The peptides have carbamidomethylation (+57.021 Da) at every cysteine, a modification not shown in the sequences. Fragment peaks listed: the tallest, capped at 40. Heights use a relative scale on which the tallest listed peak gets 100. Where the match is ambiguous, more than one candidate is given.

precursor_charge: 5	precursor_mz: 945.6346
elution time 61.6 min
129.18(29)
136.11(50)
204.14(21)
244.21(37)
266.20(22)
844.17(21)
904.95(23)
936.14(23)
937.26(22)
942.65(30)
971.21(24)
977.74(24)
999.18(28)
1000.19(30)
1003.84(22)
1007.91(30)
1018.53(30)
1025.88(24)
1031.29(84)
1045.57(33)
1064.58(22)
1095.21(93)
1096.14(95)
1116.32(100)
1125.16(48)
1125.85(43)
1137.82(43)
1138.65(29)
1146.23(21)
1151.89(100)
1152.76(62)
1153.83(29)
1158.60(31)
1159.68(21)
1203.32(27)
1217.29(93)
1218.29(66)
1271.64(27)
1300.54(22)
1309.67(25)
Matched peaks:
244.21: y2
1007.91: y17 2+
1064.58: y18 2+
1146.23: y19 2+
1018.53: b17 2+
1151.89: b20 2+
1217.29: b21 2+
129.18: y1-H2O
1158.60: b30 3+ or b10-H2O
136.11: Y immonium
Best candidate: TN[+0.9840]TFRPTMPEEVTRPNYPGIMYLQ[+0.9840]SDFDLGCTCDDKVEPK, 0.25; TNTFRPTMPEEVTRPN[+0.9840]YPGIMYLQSDFDLGCTCDDKVEPK via the M+1 peak, 0.10; TNTFRPTMPEEVTRPNYPGIMYLQ[+0.9840]SDFDLGCTCDDKVEPK via the M+1 peak, 0.10; TNTFRPTMPEEVTRPN[+0.9840]YPGIMYLQ[+0.9840]SDFDLGCTCDDKVEPK, 0.10

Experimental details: Species: Homo sapiens. Conditions of this sample: material: cerebrospinal fluid; clinical group: non-pregnant. The proteins were cleaved with trypsin. Instrument: Orbitrap Fusion Lumos, HCD. Low-resolution MS/MS; allow 0.5 m/z on fragment masses.